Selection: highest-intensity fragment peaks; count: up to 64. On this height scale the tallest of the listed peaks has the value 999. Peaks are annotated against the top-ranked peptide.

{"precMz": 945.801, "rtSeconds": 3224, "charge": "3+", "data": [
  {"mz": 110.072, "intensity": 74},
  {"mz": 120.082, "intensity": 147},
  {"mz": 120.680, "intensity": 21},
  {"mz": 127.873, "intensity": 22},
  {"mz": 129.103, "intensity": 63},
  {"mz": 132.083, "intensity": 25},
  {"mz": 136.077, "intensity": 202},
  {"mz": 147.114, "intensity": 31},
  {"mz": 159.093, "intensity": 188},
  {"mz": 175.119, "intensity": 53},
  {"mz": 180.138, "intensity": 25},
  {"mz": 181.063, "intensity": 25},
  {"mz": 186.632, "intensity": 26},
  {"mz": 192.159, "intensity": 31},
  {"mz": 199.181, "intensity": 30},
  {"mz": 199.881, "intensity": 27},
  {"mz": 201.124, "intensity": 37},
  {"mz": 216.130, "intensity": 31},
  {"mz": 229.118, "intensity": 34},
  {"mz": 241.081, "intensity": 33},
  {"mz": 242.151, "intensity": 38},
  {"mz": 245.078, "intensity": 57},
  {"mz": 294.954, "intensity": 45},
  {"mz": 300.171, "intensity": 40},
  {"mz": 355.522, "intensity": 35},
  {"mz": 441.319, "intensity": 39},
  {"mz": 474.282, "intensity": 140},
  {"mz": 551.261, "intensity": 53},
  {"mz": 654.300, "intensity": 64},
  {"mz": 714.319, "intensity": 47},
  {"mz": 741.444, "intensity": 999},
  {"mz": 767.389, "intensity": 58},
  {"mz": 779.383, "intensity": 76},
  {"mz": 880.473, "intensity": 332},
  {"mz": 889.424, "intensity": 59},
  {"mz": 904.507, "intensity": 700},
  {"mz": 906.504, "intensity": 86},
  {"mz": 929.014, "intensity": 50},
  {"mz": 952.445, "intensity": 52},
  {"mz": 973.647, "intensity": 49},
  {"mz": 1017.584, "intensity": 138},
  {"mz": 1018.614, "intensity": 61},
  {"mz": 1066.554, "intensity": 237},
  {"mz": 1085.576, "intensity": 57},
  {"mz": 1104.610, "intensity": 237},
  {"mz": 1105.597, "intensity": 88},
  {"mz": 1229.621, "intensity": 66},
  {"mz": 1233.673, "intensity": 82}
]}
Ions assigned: 175.119 [y1 +R], 474.282 [y3 +WL], 741.444 [y6 +PAV], 904.507 [y7 +Y], 1017.584 [y8 +L], 1104.610 [y9 +S], 1233.673 [y10 +E], 654.300 [b6], 767.389 [b7 +I], 880.473 [b8 +L], 1066.554 [b9 +W], 1229.621 [b10 +Y], 201.124 [int SL], 242.151 [int QI], 245.078 [int DE], 300.171 [int LW], 110.072 [immonium H], 136.077 [immonium Y], 159.093 [immonium W]
Peptide call: GAHLM[+15.9949]QILWYDEEESLYPAVWLR
Probability correct: 99%
Modified residues: oxidation on M5
Formula: C132H191N31O37S
Cleavages seen: 12 of 22
From protein: Gamma-butyrobetaine dioxygenase (BBOX1, O75936)
Position in protein: 13-35
Organism: Homo sapiens
Precursor neutral mass: 2834.381 Da
Order not fixed by the main ion series: G1-Q6, D11-E13, P18-V20, W21-L22

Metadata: Sample organism: Homo sapiens. Fragmentation: HCD.